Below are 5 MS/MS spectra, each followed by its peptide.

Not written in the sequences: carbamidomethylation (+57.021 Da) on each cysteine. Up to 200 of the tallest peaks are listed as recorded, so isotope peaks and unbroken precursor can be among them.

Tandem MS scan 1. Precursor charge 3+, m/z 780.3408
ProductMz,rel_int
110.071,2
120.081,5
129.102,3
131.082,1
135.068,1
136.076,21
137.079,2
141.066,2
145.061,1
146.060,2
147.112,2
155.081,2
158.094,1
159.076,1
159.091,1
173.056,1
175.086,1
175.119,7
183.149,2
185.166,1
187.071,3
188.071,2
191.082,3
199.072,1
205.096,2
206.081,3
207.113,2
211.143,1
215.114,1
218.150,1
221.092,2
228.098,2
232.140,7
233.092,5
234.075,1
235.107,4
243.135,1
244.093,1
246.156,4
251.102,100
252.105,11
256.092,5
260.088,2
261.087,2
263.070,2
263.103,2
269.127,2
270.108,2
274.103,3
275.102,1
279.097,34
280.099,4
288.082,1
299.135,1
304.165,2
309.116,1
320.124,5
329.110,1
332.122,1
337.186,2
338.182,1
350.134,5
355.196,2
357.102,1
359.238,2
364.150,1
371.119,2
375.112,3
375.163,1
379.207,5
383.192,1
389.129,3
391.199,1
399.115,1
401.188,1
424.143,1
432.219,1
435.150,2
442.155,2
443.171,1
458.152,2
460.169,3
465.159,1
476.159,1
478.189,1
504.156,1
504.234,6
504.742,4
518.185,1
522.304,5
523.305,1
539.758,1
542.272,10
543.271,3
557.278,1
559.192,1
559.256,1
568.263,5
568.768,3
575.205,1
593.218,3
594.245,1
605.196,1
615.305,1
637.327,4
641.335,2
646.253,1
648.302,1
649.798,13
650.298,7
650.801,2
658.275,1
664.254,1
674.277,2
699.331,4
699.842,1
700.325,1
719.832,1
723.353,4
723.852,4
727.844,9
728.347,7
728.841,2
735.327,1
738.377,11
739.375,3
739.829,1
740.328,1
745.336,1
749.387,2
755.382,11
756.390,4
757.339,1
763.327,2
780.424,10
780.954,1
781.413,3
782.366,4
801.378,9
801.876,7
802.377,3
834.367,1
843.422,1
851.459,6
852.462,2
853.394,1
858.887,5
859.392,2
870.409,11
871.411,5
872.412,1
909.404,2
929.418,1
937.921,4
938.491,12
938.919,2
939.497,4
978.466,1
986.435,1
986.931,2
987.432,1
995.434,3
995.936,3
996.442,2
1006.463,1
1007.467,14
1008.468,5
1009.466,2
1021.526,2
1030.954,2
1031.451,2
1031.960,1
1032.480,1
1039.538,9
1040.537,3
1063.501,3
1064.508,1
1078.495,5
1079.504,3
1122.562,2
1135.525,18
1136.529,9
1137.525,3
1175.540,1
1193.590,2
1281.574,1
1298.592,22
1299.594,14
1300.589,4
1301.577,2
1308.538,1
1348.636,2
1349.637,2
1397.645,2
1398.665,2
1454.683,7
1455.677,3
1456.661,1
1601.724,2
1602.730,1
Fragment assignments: 175.119 y1, 232.140 y2, 379.207 y3, 542.272 y4, 641.335 y5, 755.382 y6, 870.409 y7, 1007.467 y8, 504.234 y8²⁺, 1078.495 y9, 539.758 y9²⁺, 1135.525 y10, 568.263 y10²⁺, 1298.592 y11, 649.798 y11²⁺, 1397.645 y12, 699.331 y12²⁺, 1454.683 y13, 727.844 y13²⁺, 1601.724 y14, 801.378 y14²⁺, 858.887 y15²⁺, 909.404 y16²⁺, 937.921 y17²⁺, 995.434 y18²⁺, 1030.954 y19²⁺, 279.097 b2, 350.134 b3, 465.159 b4, 158.094 y1-NH3, 215.114 y2-NH3, 853.394 y7-NH3, 559.256 y10-H2O²⁺, 1281.574 y11-NH3, 929.418 y17-NH3²⁺, 986.435 y18-H2O²⁺, 261.087 b2-H2O, 332.122 b3-H2O, 251.102 a2, 131.082 internal GT-CO, 141.066 internal GT-H2O, 145.061 internal DG-CO, 159.076 internal GT, 173.056 internal DG, 187.071 internal AD, 205.096 internal FG, 207.113 internal YA-CO, 221.092 internal YG, 235.107 internal YA, 244.093 internal ADG, 256.092 internal DGT-H2O, 263.103 internal DF, 274.103 internal DGT, 304.165 internal FGV, 320.124 internal DFG, 364.150 internal TDF, 389.129 internal DGTD, 391.199 internal VYGA, 110.071 immonium H, 120.081 immonium F, 136.076 immonium Y, 137.079 immonium Y iso1, 252.105 a2 iso1, 280.099 b2 iso1, 543.271 y4 iso1, 568.768 y10²⁺ iso1, 650.298 y11²⁺ iso1, 650.801 y11²⁺ iso2, 728.347 y13²⁺ iso1, 756.390 y6 iso1, 801.876 y14²⁺ iso1, 802.377 y14²⁺ iso2, 859.392 y15²⁺ iso1, 871.411 y7 iso1, 872.412 y7 iso2, 986.931 y18-H2O²⁺ iso1, 987.432 y18-H2O²⁺ iso2, 995.936 y18²⁺ iso1, 996.442 y18²⁺ iso2, 1008.468 y8 iso1, 1009.466 y8 iso2, 1031.451 y19²⁺ iso1, 1031.960 y19²⁺ iso2, 1079.504 y9 iso1, 1136.529 y10 iso1, 1137.525 y10 iso2, 1299.594 y11 iso1, 1300.589 y11 iso2, 1455.677 y13 iso1, 1602.730 y14 iso1
Interpretation: DYADGTDFGVYGAHDNVYFGR (confidence 0.99)
Formula: C105H139N27O35
Mass error: +3.4 ppm
Precursor neutral mass: 2338.001 Da

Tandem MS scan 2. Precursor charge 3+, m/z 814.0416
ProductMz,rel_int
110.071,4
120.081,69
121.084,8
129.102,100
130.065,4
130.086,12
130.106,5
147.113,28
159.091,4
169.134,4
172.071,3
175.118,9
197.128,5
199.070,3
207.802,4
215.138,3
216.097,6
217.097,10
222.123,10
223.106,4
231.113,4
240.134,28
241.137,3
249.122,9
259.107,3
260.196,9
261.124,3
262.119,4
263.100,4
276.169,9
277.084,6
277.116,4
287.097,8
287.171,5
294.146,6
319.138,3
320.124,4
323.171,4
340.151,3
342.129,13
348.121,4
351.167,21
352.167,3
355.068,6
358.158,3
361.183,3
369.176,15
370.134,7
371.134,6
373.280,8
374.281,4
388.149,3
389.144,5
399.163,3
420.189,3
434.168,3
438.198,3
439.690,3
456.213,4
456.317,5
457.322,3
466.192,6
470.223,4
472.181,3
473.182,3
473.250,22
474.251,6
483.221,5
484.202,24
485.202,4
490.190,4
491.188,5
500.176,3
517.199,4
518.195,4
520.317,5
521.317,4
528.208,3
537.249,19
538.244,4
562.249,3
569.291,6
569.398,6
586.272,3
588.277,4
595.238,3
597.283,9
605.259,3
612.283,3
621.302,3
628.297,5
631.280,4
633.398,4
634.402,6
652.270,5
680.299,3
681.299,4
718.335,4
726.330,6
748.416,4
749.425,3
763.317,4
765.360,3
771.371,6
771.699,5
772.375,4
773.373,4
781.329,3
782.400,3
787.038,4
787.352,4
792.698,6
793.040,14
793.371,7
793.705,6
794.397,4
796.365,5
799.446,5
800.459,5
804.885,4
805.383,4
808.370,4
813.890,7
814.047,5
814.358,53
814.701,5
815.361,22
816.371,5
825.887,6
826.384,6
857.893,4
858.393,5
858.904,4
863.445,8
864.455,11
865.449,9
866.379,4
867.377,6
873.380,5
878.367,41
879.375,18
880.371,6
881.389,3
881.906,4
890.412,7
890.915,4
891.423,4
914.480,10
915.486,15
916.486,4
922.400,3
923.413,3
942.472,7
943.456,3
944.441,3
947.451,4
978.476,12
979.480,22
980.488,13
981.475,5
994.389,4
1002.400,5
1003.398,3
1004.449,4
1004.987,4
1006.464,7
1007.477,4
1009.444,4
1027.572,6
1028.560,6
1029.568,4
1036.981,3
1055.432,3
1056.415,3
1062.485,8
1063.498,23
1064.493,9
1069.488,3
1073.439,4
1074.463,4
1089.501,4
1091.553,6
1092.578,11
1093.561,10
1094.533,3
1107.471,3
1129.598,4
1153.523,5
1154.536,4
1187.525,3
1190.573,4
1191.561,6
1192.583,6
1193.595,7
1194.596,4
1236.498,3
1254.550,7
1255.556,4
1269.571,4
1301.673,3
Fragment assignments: 147.113 y1, 294.146 y2, 351.167 y3, 537.249 y4, 652.270 y5, 781.329 y6, 878.367 y7, 439.690 y7²⁺, 1006.464 y8, 1153.523 y9, 857.893 y14²⁺, 922.400 y15²⁺, 240.134 b2, 369.176 b3, 484.202 b4, 597.283 b5, 726.330 b6, 873.380 b7, 1002.400 b8, 1073.439 b9, 129.102 y1-H2O, 130.086 y1-NH3, 277.116 y2-NH3, 287.171 y3-CH4SO, 473.250 y4-CH4SO, 588.277 y5-CH4SO, 763.317 y6-H2O, 1190.573 y10-CH4SO, 825.887 y14-CH4SO²⁺, 890.412 y15-CH4SO²⁺, 222.123 b2-H2O, 223.106 b2-NH3, 466.192 b4-H2O, 1009.444 b9-CH4SO, 1055.432 b9-H2O, 1056.415 b9-NH3, 528.208 b9-H2O²⁺, 1269.571 b11-H2O, 569.291 a5, 792.698 prec-CH4SO³⁺, 808.370 prec-NH3³⁺, 340.151 internal EDL-H2O, 342.129 internal PED, 348.121 internal M(ox)EA, 358.158 internal EDL, 470.223 internal KPED, 120.081 immonium F, 159.091 immonium W, 121.084 immonium F iso1, 130.106 y1-H2O iso1, 241.137 b2 iso1, 352.167 y3 iso1, 474.251 y4-CH4SO iso1, 485.202 b4 iso1, 826.384 y14-CH4SO²⁺ iso1, 858.393 y14²⁺ iso1, 879.375 y7 iso1, 880.371 y7 iso2, 890.915 y15-CH4SO²⁺ iso1, 891.423 y15-CH4SO²⁺ iso2, 1003.398 b8 iso1, 1154.536 y9 iso1
Interpretation: (pyro)-QKEDLEM(ox)EALTFKPEDWGM(ox)K (confidence 0.99)
Formula: C107H162N24O37S2
Mass error: +2.3 ppm
Precursor neutral mass: 2439.103 Da

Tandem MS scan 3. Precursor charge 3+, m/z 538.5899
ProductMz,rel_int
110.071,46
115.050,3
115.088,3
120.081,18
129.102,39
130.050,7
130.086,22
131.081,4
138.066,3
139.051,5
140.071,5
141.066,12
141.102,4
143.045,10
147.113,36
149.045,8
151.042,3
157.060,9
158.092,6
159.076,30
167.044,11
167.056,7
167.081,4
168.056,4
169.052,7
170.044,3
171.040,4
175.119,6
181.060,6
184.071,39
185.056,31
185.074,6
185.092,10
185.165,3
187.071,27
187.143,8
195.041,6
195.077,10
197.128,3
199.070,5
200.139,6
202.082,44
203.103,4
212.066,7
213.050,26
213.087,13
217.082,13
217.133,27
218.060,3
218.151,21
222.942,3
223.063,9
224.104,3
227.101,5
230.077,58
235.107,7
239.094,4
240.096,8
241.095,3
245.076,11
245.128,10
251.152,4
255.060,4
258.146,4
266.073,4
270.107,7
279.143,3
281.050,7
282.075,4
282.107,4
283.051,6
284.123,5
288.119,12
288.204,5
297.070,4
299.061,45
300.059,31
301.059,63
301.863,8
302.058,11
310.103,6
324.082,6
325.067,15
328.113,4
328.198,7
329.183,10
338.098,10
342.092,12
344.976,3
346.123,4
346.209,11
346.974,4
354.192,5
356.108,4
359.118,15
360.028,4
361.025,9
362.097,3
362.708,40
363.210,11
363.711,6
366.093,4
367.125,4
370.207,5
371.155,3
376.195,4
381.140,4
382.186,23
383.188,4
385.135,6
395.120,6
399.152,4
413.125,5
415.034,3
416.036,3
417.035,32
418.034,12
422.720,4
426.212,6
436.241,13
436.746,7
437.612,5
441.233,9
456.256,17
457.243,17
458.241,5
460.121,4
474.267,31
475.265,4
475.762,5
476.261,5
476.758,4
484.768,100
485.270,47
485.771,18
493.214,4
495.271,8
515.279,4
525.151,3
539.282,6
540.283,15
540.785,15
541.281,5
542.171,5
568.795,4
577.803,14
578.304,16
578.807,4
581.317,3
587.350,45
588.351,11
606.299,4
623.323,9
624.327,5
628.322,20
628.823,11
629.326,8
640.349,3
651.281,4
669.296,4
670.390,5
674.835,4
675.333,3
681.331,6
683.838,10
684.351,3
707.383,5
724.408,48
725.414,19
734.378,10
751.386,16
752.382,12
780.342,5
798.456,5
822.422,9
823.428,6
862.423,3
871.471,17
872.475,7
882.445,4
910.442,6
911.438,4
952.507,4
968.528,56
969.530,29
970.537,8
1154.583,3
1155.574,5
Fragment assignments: 147.113 y1, 218.151 y2, 346.209 y3, 474.267 y4, 587.350 y5, 724.408 y6, 362.708 y6²⁺, 871.471 y7, 436.241 y7²⁺, 968.528 y8, 484.768 y8²⁺, 1154.583 y10, 577.803 y10²⁺, 628.322 y11²⁺, 230.077 b2, 359.118 b3, 129.102 y1-H2O, 130.086 y1-NH3, 200.139 y2-H2O, 328.198 y3-H2O, 329.183 y3-NH3, 456.256 y4-H2O, 457.243 y4-NH3, 707.383 y6-NH3, 354.192 y6-NH3²⁺, 540.283 y9-H2O²⁺, 568.795 y10-H2O²⁺, 683.838 y12-H2O²⁺, 212.066 b2-H2O, 213.050 b2-NH3, 342.092 b3-NH3, 202.082 a2, 131.081 internal TG-CO, 141.066 internal TG-H2O, 159.076 internal TG, 187.071 internal GE, 217.082 internal DE-CO, 217.133 internal PF-CO, 227.101 internal EP, 245.076 internal DE, 245.128 internal PF, 251.152 internal HI, 270.107 internal ETG-H2O, 284.123 internal GEP, 288.119 internal ETG, 328.113 internal DET-H2O, 346.123 internal DET, 370.207 internal IQQ, 382.186 internal PFH, 495.271 internal PFHI, 751.386 internal PFHIQQ, 110.071 immonium H, 120.081 immonium F, 363.210 y6²⁺ iso1, 363.711 y6²⁺ iso2, 383.188 internal PFH iso1, 436.746 y7²⁺ iso1, 485.270 y8²⁺ iso1, 485.771 y8²⁺ iso2, 540.785 y9-H2O²⁺ iso1, 541.281 y9-H2O²⁺ iso2, 578.304 y10²⁺ iso1, 578.807 y10²⁺ iso2, 588.351 y5 iso1, 628.823 y11²⁺ iso1, 629.326 y11²⁺ iso2, 725.414 y6 iso1, 752.382 internal PFHIQQ iso1, 872.475 y7 iso1, 969.530 y8 iso1, 970.537 y8 iso2
Interpretation: NDETGEPFHIQQAK (confidence 0.99)
Formula: C69H104N20O25
Mass error: -0.2 ppm
Precursor neutral mass: 1612.748 Da

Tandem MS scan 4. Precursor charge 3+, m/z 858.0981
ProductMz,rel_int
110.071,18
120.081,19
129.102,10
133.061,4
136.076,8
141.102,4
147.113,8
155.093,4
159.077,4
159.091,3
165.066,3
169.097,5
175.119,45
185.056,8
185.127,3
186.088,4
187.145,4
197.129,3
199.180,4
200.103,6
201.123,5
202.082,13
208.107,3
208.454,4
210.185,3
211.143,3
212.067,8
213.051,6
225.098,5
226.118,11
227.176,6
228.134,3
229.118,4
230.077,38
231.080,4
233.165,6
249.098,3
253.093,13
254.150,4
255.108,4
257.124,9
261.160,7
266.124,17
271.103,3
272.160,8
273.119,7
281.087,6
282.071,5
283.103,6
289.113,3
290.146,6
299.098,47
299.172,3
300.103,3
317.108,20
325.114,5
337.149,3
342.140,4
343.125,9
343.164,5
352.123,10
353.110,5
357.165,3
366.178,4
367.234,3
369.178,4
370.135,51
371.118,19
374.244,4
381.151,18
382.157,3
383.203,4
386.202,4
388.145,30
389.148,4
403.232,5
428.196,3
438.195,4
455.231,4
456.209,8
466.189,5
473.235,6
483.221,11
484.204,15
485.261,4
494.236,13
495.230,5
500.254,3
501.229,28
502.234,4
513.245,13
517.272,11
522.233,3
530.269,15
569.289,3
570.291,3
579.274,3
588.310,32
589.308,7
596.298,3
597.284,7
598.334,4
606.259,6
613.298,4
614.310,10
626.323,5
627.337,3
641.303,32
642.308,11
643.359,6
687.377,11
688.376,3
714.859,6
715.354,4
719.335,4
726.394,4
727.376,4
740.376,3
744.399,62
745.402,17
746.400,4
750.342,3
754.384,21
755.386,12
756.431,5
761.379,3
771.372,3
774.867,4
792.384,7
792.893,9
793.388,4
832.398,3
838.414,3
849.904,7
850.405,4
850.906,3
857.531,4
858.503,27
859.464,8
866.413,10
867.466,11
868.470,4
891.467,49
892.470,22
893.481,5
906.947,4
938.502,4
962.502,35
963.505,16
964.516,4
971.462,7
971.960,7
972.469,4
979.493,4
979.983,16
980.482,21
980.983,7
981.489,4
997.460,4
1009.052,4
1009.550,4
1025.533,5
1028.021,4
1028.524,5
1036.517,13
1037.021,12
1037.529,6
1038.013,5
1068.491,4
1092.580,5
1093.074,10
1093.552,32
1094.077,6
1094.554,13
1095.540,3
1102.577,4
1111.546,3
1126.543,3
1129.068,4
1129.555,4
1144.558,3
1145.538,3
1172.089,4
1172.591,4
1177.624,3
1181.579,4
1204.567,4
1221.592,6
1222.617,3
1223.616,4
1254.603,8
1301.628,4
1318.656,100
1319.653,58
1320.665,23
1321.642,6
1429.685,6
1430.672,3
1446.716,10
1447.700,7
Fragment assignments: 175.119 y1, 290.146 y2, 403.232 y3, 517.272 y4, 588.310 y5, 687.377 y6, 744.399 y7, 891.467 y8, 962.502 y9, 1093.552 y10, 1221.592 y11, 1318.656 y12, 1446.716 y13, 792.384 y14²⁺, 849.904 y15²⁺, 979.983 y17²⁺, 1036.517 y18²⁺, 1093.074 y19²⁺, 1172.089 y21²⁺, 230.077 b2, 317.108 b3, 388.145 b4, 501.229 b5, 614.310 b6, 761.379 b7, 1126.543 b10, 1254.603 b11, 273.119 y2-NH3, 386.202 y3-NH3, 726.394 y7-H2O, 727.376 y7-NH3, 1204.567 y11-NH3, 1301.628 y12-NH3, 1429.685 y13-NH3, 714.859 y13-H2O²⁺, 971.462 y17-NH3²⁺, 1028.021 y18-NH3²⁺, 212.067 b2-H2O, 213.051 b2-NH3, 299.098 b3-H2O, 370.135 b4-H2O, 371.118 b4-NH3, 483.221 b5-H2O, 484.204 b5-NH3, 596.298 b6-H2O, 597.284 b6-NH3, 832.398 b15-H2O²⁺, 202.082 a2, 289.113 a3, 473.235 a5, 159.077 internal SA, 185.127 internal AL, 186.088 internal AN, 199.180 internal LI-CO, 201.123 internal ID-CO, 225.098 internal DH-CO, 226.118 internal QP, 227.176 internal LI, 228.134 internal NI, 229.118 internal ID, 233.165 internal IF-CO, 253.093 internal DH, 254.150 internal SAL-H2O, 261.160 internal IF, 266.124 internal HQ, 272.160 internal SAL, 299.172 internal ANI, 366.178 internal IDH, 374.244 internal LIF, 381.151 internal DHQ, 428.196 internal PQMA, 494.236 internal IDHQ, 513.245 internal FIDH, 110.071 immonium H, 120.081 immonium F, 231.080 b2 iso1, 300.103 b3-H2O iso1, 382.157 internal DHQ iso1, 389.148 b4 iso1, 502.234 b5 iso1, 589.308 y5 iso1, 688.376 y6 iso1, 715.354 y13-H2O²⁺ iso1, 745.402 y7 iso1, 746.400 y7 iso2, 792.893 y14²⁺ iso1, 793.388 y14²⁺ iso2, 850.405 y15²⁺ iso1, 850.906 y15²⁺ iso2, 892.470 y8 iso1, 893.481 y8 iso2, 963.505 y9 iso1, 964.516 y9 iso2, 971.960 y17-NH3²⁺ iso1, 972.469 y17-NH3²⁺ iso2, 980.482 y17²⁺ iso1, 980.983 y17²⁺ iso2, 981.489 y17²⁺ iso3, 1028.524 y18-NH3²⁺ iso1, 1037.021 y18²⁺ iso1, 1037.529 y18²⁺ iso2, 1094.554 y10 iso1, 1172.591 y21²⁺ iso1, 1319.653 y12 iso1, 1320.665 y12 iso2
Interpretation: DNSALIFIDHQPQMAFGVANIDR (confidence 0.90)
Formula: C113H174N32O35S
Mass error: +7.2 ppm
Precursor neutral mass: 2571.272 Da

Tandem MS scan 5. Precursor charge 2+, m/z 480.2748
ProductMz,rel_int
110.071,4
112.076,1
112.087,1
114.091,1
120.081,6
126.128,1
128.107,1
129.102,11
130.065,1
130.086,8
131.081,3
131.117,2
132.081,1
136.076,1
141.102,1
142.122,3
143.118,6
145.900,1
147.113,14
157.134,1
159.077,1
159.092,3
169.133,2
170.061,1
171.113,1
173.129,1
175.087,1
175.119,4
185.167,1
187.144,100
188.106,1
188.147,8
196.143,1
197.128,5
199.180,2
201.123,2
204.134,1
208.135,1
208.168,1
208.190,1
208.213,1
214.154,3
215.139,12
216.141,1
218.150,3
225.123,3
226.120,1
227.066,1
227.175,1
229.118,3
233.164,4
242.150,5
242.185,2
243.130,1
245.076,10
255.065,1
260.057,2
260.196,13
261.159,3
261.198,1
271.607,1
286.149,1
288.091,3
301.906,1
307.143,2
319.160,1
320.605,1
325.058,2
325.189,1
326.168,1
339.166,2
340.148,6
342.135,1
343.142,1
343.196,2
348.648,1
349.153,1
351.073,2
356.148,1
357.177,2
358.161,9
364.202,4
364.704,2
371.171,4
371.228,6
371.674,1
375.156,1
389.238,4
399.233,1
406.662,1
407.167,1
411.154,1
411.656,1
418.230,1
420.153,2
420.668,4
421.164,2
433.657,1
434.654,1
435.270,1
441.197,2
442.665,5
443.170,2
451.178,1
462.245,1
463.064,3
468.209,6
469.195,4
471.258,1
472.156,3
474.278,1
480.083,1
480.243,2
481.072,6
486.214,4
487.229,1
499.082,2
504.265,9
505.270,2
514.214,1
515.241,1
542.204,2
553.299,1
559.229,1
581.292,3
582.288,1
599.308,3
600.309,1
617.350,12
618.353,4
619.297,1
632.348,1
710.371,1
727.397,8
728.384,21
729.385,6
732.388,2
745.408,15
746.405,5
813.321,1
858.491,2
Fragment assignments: 147.113 y1, 260.196 y2, 389.238 y3, 504.265 y4, 617.350 y5, 745.408 y6, 858.491 y7, 215.139 b2, 343.196 b3, 129.102 y1-H2O, 130.086 y1-NH3, 242.185 y2-H2O, 371.228 y3-H2O, 727.397 y6-H2O, 728.384 y6-NH3, 364.202 y6-H2O²⁺, 197.128 b2-H2O, 325.189 b3-H2O, 326.168 b3-NH3, 553.299 b5-H2O, 187.144 a2, 201.123 internal LD-CO, 214.154 internal LQ-CO, 227.066 internal DE-H2O, 229.118 internal LD, 242.150 internal LQ, 245.076 internal DE, 340.148 internal LDE-H2O, 357.177 internal QLD, 358.161 internal LDE, 188.147 a2 iso1, 216.141 b2 iso1, 261.198 y2 iso1, 364.704 y6-H2O²⁺ iso1, 505.270 y4 iso1, 618.353 y5 iso1, 729.385 y6-NH3 iso1, 746.405 y6 iso1
Interpretation: TLQLDELK (confidence 0.99)
Formula: C42H74N10O15
Mass error: +1.6 ppm
Precursor neutral mass: 958.535 Da

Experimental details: Proteins were cut into peptides with trypsin. Mass spectrometer Q Exactive, fragmentation HCD.